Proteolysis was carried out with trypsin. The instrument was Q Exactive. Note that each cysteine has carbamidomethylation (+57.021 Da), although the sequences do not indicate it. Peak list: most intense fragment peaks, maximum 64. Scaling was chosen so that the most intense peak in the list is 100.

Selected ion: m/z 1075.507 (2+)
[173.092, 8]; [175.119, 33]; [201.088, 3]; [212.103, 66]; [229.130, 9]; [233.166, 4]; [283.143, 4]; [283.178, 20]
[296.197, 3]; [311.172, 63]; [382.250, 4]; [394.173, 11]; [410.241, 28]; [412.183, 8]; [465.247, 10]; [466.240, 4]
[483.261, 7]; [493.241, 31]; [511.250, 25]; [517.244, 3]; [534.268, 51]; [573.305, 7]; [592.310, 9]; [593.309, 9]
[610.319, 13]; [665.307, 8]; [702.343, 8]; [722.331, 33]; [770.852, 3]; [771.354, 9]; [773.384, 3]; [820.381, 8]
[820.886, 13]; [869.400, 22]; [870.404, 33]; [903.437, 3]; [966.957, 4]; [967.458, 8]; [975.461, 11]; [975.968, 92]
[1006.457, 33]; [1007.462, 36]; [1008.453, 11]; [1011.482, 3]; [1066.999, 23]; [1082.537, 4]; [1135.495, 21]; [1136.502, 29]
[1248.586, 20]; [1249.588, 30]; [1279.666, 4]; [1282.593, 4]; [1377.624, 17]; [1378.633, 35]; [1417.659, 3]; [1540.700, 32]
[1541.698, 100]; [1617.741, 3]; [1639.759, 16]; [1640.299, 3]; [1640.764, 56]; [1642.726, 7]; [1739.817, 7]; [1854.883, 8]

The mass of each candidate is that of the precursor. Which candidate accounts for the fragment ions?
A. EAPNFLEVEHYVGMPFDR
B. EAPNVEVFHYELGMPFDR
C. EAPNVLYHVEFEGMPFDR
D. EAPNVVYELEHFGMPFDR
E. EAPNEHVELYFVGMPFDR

Candidate D: EAPNVVYELEHFGMPFDR.

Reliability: firm
Interpreted peaks:
a2	173.092
y1	175.119
b2	201.088
int PNV	311.172
b4-H2O	394.173
int PNVV	410.241
b4	412.183
a5	483.261
b5-H2O	493.241
b5	511.250
y4-NH3	517.244
y4	534.268
int PNVVY	573.305
b6-H2O	592.310
b6	610.319
y5	665.307
int PNVVYE	702.343
y6	722.331
y12^2	770.852
b7	773.384
y13^2	820.381
y13^2 iso1	820.886
y7	869.400
y16-NH3^2	966.957
y16-NH3^2 iso1	967.458
y16^2	975.461
y8	1006.457
y8 iso1	1007.462
p-NH3^2	1066.999
y9	1135.495
y9 iso1	1136.502
y10	1248.586
y10 iso1	1249.588
y11	1377.624
y12	1540.700
y13	1639.759